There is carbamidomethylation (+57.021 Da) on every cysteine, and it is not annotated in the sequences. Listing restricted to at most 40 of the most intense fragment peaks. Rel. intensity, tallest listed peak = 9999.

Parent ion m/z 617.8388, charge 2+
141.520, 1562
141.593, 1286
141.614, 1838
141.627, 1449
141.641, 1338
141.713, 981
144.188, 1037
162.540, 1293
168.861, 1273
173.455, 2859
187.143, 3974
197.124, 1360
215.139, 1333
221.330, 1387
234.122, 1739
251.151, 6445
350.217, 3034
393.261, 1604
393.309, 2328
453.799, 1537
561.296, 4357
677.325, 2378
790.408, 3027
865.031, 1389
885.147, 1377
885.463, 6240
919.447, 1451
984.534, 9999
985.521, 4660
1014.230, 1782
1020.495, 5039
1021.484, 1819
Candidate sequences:
1. IHVDFSQSVAK[+4.0251]	0.60
2. another sequence or form	0.40
Measured neutral mass: 1233.663 Da
Assignments:
141.520, 1562 n/a
141.593, 1286 n/a
141.614, 1838 n/a
141.627, 1449 n/a
141.641, 1338 n/a
141.713, 981 n/a
144.188, 1037 n/a
162.540, 1293 n/a
168.861, 1273 n/a
173.455, 2859 n/a
187.143, 3974 n/a
197.124, 1360 n/a
215.139, 1333 n/a
221.330, 1387 n/a
234.122, 1739 n/a
251.151, 6445 b2
350.217, 3034 b3
393.261, 1604 n/a
393.309, 2328 n/a
453.799, 1537 n/a
561.296, 4357 y10++
677.325, 2378 n/a
790.408, 3027 n/a
865.031, 1389 n/a
885.147, 1377 n/a
885.463, 6240 y8
919.447, 1451 n/a
984.534, 9999 y9
985.521, 4660 n/a
1014.230, 1782 n/a
1020.495, 5039 n/a
1021.484, 1819 n/a

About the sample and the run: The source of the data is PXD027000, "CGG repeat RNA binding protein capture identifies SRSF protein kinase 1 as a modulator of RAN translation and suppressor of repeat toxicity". The analysed material came from Homo sapiens. The sample: strain: HEK293T; material: cells; extract: FLAG pull-down of PP7-tagged RNA. Proteins were subjected to digestion with trypsin. Precursors were fragmented using HCD; instrument: Orbitrap Fusion.